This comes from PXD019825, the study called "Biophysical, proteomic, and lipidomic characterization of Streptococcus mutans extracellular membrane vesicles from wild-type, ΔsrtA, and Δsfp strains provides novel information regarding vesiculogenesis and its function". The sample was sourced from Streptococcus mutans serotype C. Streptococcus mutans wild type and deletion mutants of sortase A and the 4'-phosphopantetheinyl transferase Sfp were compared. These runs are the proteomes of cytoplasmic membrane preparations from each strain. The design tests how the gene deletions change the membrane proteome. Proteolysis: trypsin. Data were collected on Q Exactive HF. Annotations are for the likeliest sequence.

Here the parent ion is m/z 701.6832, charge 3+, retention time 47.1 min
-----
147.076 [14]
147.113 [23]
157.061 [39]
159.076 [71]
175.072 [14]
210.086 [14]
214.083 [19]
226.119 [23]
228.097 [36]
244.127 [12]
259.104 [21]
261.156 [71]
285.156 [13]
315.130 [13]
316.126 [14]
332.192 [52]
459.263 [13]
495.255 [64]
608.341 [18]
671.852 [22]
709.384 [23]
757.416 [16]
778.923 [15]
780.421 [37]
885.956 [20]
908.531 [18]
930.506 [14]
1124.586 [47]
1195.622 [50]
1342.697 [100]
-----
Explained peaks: internal SS-28 (147.08) | y1 (147.11) | internal SS-18 (157.06) | b2 (159.08) | internal SS (175.07) | b3-18 (228.10) | y2-17 (244.13) | internal GSN (259.10) | y2 (261.16) | internal NGI (285.16) | b4-18 (315.13) | internal GSNG (316.13) | y3 (332.19) | y4 (495.26) | y5 (608.34) | y12(2+) (671.85) | y6 (709.38) | y7 (780.42) | y17(2+) (885.96) | y8 (908.53) | y10 (1124.59) | y11 (1195.62) | y12 (1342.70)
Suggested sequence: ASSSGSNGIFATDKATIYANK
Conf.: 0.99
Modifications: none; Mass error: -0.1 ppm; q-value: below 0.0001; Source protein: Adhesin (IGS65_004350, A0AAX1K4J4); Organism: Streptococcus mutans